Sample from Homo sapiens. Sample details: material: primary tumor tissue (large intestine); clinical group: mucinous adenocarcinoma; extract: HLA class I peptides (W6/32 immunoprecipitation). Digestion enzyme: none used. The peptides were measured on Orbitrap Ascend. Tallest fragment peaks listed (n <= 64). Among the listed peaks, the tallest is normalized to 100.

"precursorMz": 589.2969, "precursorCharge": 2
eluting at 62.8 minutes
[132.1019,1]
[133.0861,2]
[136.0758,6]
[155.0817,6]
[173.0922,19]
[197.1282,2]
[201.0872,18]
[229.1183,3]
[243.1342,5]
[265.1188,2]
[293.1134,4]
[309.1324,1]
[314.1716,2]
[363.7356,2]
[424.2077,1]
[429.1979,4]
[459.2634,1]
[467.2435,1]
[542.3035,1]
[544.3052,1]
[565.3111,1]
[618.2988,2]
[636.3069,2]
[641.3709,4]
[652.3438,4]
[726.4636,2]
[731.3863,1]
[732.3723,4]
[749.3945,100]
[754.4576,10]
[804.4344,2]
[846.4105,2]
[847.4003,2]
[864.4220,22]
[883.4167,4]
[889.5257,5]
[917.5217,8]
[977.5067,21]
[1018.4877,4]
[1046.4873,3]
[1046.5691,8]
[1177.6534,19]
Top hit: AELDPSRNYI, 0.99
PTMs: none
Formula: C51H80N14O18
Theoretical neutral mass: 1176.5775 Da
Precursor error: +1.5 ppm
Explained intensity: 70%
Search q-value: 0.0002
Source protein: 2-acylglycerol O-acyltransferase 2 (MOGAT2, Q3SYC2)
Location: 95-104
Organism: Homo sapiens
Stretches of unproven order: A1-E2, R7-Y9
Ion assignments:
  132.1019 y1
  136.0758 imm. Y
  173.0922 a2
  201.0872 b2
  229.1183 int. LD
  243.1342 int. EL
  314.1716 b3
  429.1979 b4
  565.3111 y4
  618.2988 int. PSRNY
  652.3438 y5
  731.3863 y6-H2O
  732.3723 y6-NH3
  749.3945 y6
  846.4105 y7-H2O
  847.4003 y7-NH3
  864.4220 y7
  977.5067 y8
  1046.4873 b9